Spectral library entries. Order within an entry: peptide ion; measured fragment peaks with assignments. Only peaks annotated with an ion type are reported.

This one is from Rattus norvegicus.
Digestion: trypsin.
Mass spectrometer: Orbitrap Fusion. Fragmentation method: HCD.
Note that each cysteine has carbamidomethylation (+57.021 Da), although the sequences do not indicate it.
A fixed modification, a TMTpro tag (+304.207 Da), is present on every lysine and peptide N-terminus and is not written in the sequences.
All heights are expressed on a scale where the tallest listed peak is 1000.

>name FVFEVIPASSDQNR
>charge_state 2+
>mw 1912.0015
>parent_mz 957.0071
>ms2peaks
120.081 (65) (imm. F)
175.119 (306) (y1)
272.135 (97) (y2-17)
289.162 (63) (y2)
305.214 (344) (intact tag)
376.186 (123) (int. VFE)
399.210 (91) (y3-18)
400.194 (114) (y3-17)
417.220 (979) (y3)
424.288 (424) (a1)
452.283 (1000) (b1)
458.188 (124) (int. PASSD)
523.356 (148) (a2)
551.351 (496) (b2)
619.279 (65) (y5)
698.419 (202) (b3)
706.311 (108) (y6)
799.468 (82) (a4)
827.462 (579) (b4)
857.374 (166) (y8-17)
874.401 (829) (y8)
898.537 (70) (a5)
926.530 (606) (b5)
987.485 (266) (y9)
1039.614 (202) (b6)
1086.553 (286) (y10)
1215.595 (188) (y11)
1362.664 (356) (y12)
1461.732 (237) (y13)
END
Conf.: 99%

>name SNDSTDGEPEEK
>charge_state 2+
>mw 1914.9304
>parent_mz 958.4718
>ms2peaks
305.215 (291) (intact tag)
392.247 (119) (b1)
451.320 (359) (y1)
580.363 (187) (y2)
621.316 (369) (b3)
708.347 (71) (b4)
806.458 (1000) (y4)
924.423 (414) (b6)
981.444 (86) (b7)
992.523 (247) (y6)
1082.491 (154) (a8)
1110.486 (268) (b8)
1295.629 (96) (y9)
END
Conf.: 99%